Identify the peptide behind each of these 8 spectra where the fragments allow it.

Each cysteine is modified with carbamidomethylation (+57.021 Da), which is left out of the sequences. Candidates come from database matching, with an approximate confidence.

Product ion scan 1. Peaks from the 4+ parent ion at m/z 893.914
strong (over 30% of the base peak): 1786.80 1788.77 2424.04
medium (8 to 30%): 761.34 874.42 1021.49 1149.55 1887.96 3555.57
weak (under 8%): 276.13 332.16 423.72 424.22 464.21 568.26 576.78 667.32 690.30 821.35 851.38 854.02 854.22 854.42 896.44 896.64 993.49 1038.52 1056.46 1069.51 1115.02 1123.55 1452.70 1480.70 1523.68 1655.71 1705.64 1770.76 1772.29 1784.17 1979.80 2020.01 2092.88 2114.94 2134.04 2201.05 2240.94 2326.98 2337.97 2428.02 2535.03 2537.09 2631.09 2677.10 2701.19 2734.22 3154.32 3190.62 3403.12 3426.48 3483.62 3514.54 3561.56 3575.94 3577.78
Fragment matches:
y17+ 1979.80
y18+ 2092.88
y20+ 2326.98
y21+ 2424.04
y22+++ 851.38
b3+ 464.21
b5+ 690.30
b6+ 761.34
b7+ 874.42
b8+ 1021.49
b9+ 1149.55
b11++ 667.32
b12+ 1480.70
b29+ 3426.48
a8+ 993.49
a12+ 1452.70
parent++ 1786.80
internal-PSF 332.16
Top hit: FRCPEALFQPSFLGMESCGIHETTFNSIM[+15.9949]K with a sodium ion in place of a proton (+21.982 Da) (unlocalised)
How sure: 25%
Also possible: FRCPEALFQPSFLGM[+15.9949]ESCGIHETTFNSIMK + a sodium ion in place of a proton (+21.982 Da) (site open) (confidence 10%)

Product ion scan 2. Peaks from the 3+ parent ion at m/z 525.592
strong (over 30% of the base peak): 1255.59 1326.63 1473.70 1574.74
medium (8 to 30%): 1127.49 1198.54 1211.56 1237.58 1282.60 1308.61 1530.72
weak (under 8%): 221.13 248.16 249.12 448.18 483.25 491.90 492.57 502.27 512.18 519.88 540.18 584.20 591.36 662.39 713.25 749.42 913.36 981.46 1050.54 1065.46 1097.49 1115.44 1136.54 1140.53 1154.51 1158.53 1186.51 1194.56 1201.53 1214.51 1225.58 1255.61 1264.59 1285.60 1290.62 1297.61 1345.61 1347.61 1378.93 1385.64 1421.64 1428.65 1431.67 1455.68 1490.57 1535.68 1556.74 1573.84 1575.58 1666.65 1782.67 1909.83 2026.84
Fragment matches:
y2+ 248.16
y5+ 591.36
y6+ 662.39
y7+ 749.42
y10+ 1158.53
y11+ 1255.61
y12+ 1326.63
y13+ 1473.70
y13+++ 491.90
b2+ 249.12
b5+ 584.20
b6+ 713.25
b8+ 913.36
b10+ 1115.44
b11+ 1214.51
b13+ 1428.65
y10-H2O+ 1140.53
y11-H2O+ 1237.58
y12-H2O+ 1308.61
y13-H2O+ 1455.68
a2+ 221.13
a11+ 1186.51
parent+ 1574.74
Top hit: TFAPEEISAMVLTK + a potassium ion in place of a proton (+37.956 Da) (site open)
How sure: 90%
Protein: Endoplasmic reticulum chaperone BiP (HSPA5, P11021)
Protein positions: 139-152

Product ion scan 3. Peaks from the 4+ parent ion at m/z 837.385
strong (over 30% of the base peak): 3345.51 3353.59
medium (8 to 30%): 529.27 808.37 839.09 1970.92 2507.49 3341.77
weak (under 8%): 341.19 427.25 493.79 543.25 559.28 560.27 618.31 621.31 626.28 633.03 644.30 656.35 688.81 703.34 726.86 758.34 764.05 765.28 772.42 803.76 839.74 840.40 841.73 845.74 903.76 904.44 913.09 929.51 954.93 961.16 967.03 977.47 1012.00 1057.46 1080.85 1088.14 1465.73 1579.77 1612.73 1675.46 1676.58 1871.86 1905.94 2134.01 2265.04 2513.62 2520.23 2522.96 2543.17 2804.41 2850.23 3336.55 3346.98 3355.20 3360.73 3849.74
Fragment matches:
y3+ 341.19
y5+ 529.27
y6+ 644.30
y11++ 688.81
b4+ 427.25
b16+ 1871.86
b17+ 1970.92
b18+ 2134.01
b19+ 2265.04
y6-H2O+ 626.28
Top hit: VDIVAINDPFIDLNYMVYMFQYDSTHGK with a calcium ion in place of two protons (+37.947 Da); the site is not settled
How sure: 40%

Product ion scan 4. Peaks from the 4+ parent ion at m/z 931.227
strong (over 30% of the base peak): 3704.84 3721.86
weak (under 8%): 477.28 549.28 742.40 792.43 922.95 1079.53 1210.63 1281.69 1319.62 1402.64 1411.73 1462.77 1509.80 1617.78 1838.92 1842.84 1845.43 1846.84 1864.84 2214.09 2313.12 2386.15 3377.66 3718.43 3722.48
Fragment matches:
y4+ 477.28
y7+ 792.43
y21+ 2214.09
y22+ 2313.12
b7+ 742.40
b10++ 549.28
b11+ 1210.63
b12+ 1281.69
b10-H2O+ 1079.53
b23-H2O+ 2386.15
parent+ 3721.86
Top hit: QSKPVTTPEEIAQVATISANGDKEIGNIISDAMKK with a potassium ion in place of a proton (+37.956 Da) (unlocalised)
How sure: 40%

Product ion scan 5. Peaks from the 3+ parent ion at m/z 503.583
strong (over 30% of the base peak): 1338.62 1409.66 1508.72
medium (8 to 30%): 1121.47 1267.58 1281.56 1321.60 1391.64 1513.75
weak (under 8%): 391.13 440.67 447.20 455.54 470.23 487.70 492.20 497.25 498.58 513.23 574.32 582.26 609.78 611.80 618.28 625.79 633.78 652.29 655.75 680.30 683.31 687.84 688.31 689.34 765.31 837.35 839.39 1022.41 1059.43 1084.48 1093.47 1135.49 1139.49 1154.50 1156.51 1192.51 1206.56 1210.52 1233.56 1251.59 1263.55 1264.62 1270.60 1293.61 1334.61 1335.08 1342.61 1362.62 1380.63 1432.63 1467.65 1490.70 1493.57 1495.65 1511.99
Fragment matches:
y9++ 513.23
y10+ 1154.50
y11+ 1267.58
y12+ 1338.62
y13+ 1409.66
b11+ 1121.47
b13+ 1362.62
y11-NH3++ 625.79
y12-NH3+ 1321.60
y13-H2O+ 1391.64
parent+ 1508.72
Top hit: VAAIEALNDGELQK plus a potassium ion in place of a proton (+37.956 Da), site not determined
How sure: 90%

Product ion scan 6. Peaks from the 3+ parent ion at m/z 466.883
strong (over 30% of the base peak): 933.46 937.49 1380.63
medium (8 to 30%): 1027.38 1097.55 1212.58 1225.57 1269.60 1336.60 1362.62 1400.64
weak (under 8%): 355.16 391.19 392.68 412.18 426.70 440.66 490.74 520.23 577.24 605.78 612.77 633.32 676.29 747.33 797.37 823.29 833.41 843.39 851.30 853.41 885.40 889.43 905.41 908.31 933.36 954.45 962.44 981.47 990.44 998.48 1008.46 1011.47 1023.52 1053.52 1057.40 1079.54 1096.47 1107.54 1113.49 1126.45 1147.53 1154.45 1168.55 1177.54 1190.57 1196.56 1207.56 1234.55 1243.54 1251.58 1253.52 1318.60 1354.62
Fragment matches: nothing assigned
Top hit: unknown

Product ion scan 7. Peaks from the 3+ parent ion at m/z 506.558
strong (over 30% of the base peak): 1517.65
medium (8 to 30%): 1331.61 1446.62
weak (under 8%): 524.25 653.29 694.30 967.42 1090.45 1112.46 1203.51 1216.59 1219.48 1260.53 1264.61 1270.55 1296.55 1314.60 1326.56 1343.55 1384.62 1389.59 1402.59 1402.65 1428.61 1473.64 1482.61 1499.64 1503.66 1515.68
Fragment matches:
y4+ 524.25
y5+ 653.29
y10+ 1219.48
y12+ 1389.59
y13+ 1446.62
b13+ 1343.55
y13-H2O+ 1428.61
parent+ 1517.65
Top hit: AGGIETIANEFSDR plus a calcium ion in place of two protons (+37.947 Da), site not determined
How sure: 40%

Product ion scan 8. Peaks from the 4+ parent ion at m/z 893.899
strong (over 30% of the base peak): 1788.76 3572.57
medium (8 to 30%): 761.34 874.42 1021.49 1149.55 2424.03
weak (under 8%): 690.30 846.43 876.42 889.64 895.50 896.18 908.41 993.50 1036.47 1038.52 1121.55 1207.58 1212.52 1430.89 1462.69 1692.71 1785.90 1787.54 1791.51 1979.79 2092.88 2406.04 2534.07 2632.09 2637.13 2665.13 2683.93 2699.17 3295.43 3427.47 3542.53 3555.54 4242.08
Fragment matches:
y17+ 1979.79
y18+ 2092.88
y21+ 2424.03
y21++ 1212.52
y23+ 2699.17
b5+ 690.30
b6+ 761.34
b7+ 874.42
b8+ 1021.49
b9+ 1149.55
b22+ 2632.09
b28+ 3295.43
y21-H2O+ 2406.04
y22-H2O+ 2534.07
b12-H2O+ 1462.69
a7+ 846.43
a8+ 993.50
a9+ 1121.55
parent-NH3++++ 889.64
parent+ 3572.57
Top hit: FRCPEALFQPSFLGMESCGIHETTFNSIMK with a calcium ion in place of two protons (+37.947 Da) (unlocalised)
How sure: 40%

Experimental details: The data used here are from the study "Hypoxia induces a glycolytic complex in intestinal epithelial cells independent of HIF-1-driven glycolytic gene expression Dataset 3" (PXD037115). The biological source of the sample is Homo sapiens. The study asks how hypoxia promotes glycolysis beyond HIF-1-driven transcription of glycolytic enzymes. Rate-limiting glycolytic enzymes were immunoprecipitated from Caco-2 intestinal epithelial cells kept in normoxia or hypoxia (1% O2), and their interactomes were analysed by mass spectrometry. Proteins were digested with trypsin. Instrument of acquisition: Q Exactive. The peak lists were processed by MaxQuant, which moves fragments of known charge to their 1+ m/z.